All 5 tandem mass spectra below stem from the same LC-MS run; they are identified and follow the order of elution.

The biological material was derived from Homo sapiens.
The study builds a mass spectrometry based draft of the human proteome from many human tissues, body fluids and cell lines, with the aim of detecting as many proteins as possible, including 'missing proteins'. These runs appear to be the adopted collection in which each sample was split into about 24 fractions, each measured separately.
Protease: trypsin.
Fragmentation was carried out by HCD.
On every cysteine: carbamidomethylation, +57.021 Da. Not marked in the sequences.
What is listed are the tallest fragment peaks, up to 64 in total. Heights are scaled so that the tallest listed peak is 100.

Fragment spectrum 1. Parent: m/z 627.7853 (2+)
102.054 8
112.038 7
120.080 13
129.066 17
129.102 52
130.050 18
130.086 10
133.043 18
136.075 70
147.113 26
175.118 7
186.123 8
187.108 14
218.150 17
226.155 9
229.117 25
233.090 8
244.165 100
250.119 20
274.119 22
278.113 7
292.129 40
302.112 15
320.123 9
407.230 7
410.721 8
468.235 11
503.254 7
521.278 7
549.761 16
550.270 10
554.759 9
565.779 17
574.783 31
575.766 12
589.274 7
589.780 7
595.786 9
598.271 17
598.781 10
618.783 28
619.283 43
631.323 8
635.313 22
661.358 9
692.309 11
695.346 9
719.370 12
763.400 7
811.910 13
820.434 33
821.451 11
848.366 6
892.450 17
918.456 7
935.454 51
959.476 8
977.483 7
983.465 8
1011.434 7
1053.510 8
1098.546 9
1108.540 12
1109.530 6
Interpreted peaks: y1 at 147.113 | y2 at 244.165 | y3 at 407.230 | y4 at 521.278 | y5 at 635.313 | y6 at 763.400 | y7 at 820.434 | y7^2 at 410.721 | y8 at 935.454 | y8^2 at 468.235 | y9^2 at 549.761 | b2 at 320.123 | b7 at 848.366 | b8 at 1011.434 | y1-H2O at 129.102 | y1-NH3 at 130.086 | y2-H2O at 226.155 | b2-H2O at 302.112 | a1 at 129.066 | a2 at 292.129 | prec-H2O^2 at 618.783 | prec-NH3^2 at 619.283 | internal GK at 186.123 | internal NY-CO at 250.119 | internal NY at 278.113 | immonium Y at 136.075
Rank 1: [+42.0106]-NYDGKNNYPK
Assignment confidence: 0.90
Alternatives: n/a
PTMs: acetylation on the N-terminus
Backbone bonds with an ion: 9 of 9
Neutral mass: 1253.556 Da

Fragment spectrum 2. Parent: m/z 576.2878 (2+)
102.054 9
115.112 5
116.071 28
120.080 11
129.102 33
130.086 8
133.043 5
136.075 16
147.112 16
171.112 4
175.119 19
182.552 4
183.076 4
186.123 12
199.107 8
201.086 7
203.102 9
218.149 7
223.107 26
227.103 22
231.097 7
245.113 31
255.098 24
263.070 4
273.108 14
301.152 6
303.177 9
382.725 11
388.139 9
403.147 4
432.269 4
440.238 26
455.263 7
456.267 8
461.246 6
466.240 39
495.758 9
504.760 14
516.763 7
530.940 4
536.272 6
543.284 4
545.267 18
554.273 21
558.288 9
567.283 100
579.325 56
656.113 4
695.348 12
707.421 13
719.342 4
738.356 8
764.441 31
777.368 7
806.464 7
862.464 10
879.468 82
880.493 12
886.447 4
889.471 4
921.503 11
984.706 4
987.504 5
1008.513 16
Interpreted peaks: y1 at 175.119 | y2 at 303.177 | y3 at 466.240 | y4 at 579.325 | y5 at 707.421 | y6 at 764.441 | y6^2 at 382.725 | y7 at 879.468 | y7^2 at 440.238 | y8 at 1008.513 | y8^2 at 504.760 | b2 at 273.108 | b3 at 388.139 | y8-H2O^2 at 495.758 | b2-H2O at 255.098 | a1 at 116.071 | a2 at 245.113 | prec-H2O^2 at 567.283 | internal GK at 186.123 | internal DGK at 301.152 | immonium E at 102.054 | immonium Y at 136.075
Rank 1: [+42.0106]-TEDGKIYQR
Assignment confidence: 0.99
Alternatives: n/a
PTMs: acetylation on the N-terminus
Backbone bonds with an ion: 8 of 8
Neutral mass: 1150.561 Da

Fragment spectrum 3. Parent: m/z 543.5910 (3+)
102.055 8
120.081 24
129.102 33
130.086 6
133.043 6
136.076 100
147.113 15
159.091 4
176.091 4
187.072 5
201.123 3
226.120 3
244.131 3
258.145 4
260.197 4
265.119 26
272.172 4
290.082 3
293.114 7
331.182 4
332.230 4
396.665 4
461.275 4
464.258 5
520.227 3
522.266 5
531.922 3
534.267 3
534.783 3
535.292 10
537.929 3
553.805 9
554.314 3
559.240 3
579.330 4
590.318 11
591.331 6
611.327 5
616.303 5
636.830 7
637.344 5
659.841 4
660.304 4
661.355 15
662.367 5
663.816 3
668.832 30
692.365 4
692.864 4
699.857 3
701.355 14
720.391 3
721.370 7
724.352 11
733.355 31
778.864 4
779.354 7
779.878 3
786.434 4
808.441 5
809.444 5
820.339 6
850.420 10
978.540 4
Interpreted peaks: y1 at 147.113 | y2 at 260.197 | y4 at 464.258 | y5 at 535.292 | y6 at 721.370 | y7 at 850.420 | y9^2 at 553.805 | y10^2 at 611.327 | y11^2 at 668.832 | y12^2 at 733.355 | b2 at 293.114 | b6 at 779.354 | y1-H2O at 129.102 | y1-NH3 at 130.086 | y11-CH4SO^2 at 636.830 | y12-CH4SO^2 at 701.355 | y12-H2O^2 at 724.352 | a2 at 265.119 | internal DK at 244.131 | internal KE at 258.145 | immonium E at 102.055 | immonium Y at 136.076 | immonium W at 159.091
Rank 1: YEDDKKEWAGM[+15.9949]LK
Assignment confidence: 0.99
Alternatives: n/a
PTMs: oxidation on M11
Backbone bonds with an ion: 10 of 12
Neutral mass: 1627.751 Da

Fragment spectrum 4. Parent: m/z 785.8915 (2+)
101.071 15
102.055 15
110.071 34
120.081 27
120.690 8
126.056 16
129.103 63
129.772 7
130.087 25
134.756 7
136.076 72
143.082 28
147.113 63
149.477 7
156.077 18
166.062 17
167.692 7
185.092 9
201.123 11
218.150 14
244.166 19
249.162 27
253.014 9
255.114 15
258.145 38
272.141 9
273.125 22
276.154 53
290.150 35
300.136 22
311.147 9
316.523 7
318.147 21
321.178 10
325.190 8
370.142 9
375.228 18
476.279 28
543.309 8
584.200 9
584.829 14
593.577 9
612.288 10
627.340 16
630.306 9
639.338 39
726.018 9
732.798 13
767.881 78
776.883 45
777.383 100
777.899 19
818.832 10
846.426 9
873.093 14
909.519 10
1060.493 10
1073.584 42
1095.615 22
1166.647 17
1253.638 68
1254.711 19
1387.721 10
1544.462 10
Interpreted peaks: y1 at 147.113 | y2 at 276.154 | y3 at 375.228 | y4 at 476.279 | y5 at 639.338 | y11 at 1253.638 | b2 at 318.147 | y1-H2O at 129.103 | y1-NH3 at 130.087 | y2-H2O at 258.145 | b2-H2O at 300.136 | a1 at 143.082 | a2 at 290.150 | prec-H2O^2 at 776.883 | prec-NH3^2 at 777.383 | internal TV at 201.123 | immonium Q at 101.071 | immonium E at 102.055 | immonium F at 120.081 | immonium Y at 136.076
Rank 1: [+42.0106]-QFSANDKVYTVEK
Assignment confidence: 0.99
Alternatives: n/a
PTMs: acetylation on the N-terminus
Backbone bonds with an ion: 6 of 12
Neutral mass: 1569.768 Da

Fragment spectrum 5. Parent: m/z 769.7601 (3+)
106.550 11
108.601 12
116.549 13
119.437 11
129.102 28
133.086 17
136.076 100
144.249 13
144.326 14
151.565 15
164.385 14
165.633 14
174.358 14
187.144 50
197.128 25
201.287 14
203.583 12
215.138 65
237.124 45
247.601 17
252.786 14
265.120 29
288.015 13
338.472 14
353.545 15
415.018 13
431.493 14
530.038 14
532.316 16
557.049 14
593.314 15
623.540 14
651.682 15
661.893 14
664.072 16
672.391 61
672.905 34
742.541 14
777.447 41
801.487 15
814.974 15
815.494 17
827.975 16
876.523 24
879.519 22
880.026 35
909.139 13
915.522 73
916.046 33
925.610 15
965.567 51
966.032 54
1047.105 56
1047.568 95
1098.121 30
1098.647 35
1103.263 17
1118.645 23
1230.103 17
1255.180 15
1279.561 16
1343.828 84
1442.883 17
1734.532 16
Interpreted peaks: y5 at 593.314 | y10 at 1118.645 | y12^2 at 672.391 | y15^2 at 814.974 | b2 at 215.138 | b2-H2O at 197.128 | b18-H2O^2 at 966.032 | a2 at 187.144 | immonium Y at 136.076
Rank 1: LTYTAEVSVPKELVALM[+15.9949]SAIR
Assignment confidence: 0.90
Alternatives: n/a
PTMs: oxidation on M17
Backbone bonds with an ion: 5 of 20
Neutral mass: 2306.258 Da